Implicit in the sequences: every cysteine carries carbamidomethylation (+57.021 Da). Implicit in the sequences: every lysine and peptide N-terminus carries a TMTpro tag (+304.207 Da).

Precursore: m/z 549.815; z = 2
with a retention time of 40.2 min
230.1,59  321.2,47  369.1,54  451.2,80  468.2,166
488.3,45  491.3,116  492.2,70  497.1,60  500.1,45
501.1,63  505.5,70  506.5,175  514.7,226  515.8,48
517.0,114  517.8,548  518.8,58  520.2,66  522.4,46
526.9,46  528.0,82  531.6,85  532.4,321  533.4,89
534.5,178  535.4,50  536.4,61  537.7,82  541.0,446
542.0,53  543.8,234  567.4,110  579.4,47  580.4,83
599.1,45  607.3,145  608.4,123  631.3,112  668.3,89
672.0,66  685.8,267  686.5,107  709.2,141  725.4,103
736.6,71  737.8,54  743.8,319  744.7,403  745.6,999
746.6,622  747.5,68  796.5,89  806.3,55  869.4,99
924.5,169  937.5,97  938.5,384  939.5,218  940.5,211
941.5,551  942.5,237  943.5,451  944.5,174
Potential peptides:
1. YVTGAQR 90%
Molecular formula: C42[13C]7H80N12[15N]2O14 | Intensity explained: 16% | Bonds covered: 6 of 6 | Neutral mass: 1097.615 Da | Order not shown by the fragments: none
Peak labels:
468.2: b1
532.4: y5
533.4: y5 13C
541.0: precursor-H2O++
567.4: b2
631.3: y6
668.3: b3
725.4: b4
796.5: b5
924.5: b6

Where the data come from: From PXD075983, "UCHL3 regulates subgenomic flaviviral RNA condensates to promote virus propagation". organism=Homo sapiens. Conditions of this sample: strain: HEK293; material: streptavidin pulldown of cell lysate; extract: biotinylated proteins (BASU proximity labelling, streptavidin enrichment); mixed conditions: ZIKV sfRNA-BoxB or control RNA motif, Zika virus or mock infection. Enzyme: trypsin. Setup: Q Exactive HF, CID. Fragment tolerance: 0.5 m/z.